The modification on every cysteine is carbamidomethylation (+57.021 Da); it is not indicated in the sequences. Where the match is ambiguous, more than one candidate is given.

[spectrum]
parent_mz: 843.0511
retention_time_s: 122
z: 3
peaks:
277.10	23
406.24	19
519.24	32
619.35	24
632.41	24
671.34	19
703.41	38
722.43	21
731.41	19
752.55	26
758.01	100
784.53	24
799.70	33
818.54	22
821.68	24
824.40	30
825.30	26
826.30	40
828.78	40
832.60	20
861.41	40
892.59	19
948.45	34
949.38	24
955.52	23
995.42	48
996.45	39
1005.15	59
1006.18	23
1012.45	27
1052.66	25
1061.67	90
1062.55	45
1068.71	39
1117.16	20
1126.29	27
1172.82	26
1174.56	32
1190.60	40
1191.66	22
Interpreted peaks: -
What it could be: unknown

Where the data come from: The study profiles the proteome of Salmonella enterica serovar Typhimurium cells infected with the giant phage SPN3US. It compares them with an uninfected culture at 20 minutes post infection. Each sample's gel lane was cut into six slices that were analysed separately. For digestion, trypsin was used. Spectra from LTQ Orbitrap Velos. Fragment tolerance: 0.5 m/z.